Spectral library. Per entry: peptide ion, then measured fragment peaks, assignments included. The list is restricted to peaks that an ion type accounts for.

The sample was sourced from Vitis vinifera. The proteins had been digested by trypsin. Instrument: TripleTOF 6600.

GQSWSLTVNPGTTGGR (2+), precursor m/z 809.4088
158.093/15 (a2)
159.094/75 (immonium W)
160.095/14 (immonium W M+1)
169.061/20 (b2-NH3)
175.119/18 (y1)
186.087/69 (b2)
255.110/33 (b3-H2O)
256.098/14 (b3-NH3)
273.121/37 (b3)
390.222/21 (y4)
441.187/12 (b4-H2O)
645.335/84 (y7)
742.352/12 (b7-H2O)
759.374/41 (y8)
760.375/100 (b7)
858.446/19 (y9)
859.438/41 (b8)
959.489/22 (y10)
1072.589/14 (y11)
Chance of being right: 99%

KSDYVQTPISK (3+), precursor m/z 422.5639
101.071/27 (immonium Q)
129.101/24 (y1-H2O)
130.087/5 (y1-NH3)
136.076/14 (immonium Y)
147.115/12 (y1)
216.138/9 (b2)
222.646/29 (y4++)
228.132/10 (int VQ)
234.145/34 (y2)
297.151/7 (b5++)
298.173/5 (int PIS)
313.150/4 (b3-H2O)
328.194/9 (y6-H2O++)
331.160/12 (b3)
337.201/9 (y6++)
347.230/8 (y3)
361.183/18 (b6++)
366.127/11 (int SDY)
399.220/7 (int TPIS)
411.705/9 (b7++)
416.560/87 (precursor-H2O+++)
426.273/6 (y4-H2O)
444.283/81 (y4)
476.214/6 (b4-H2O)
494.225/100 (b4)
545.332/58 (y5)
565.303/7 (a5)
576.270/5 (b5-NH3)
593.296/73 (b5)
655.377/19 (y6-H2O)
656.363/29 (y6-NH3)
673.385/36 (y6)
721.355/18 (b6)
822.402/6 (b7)
Chance of being right: 99%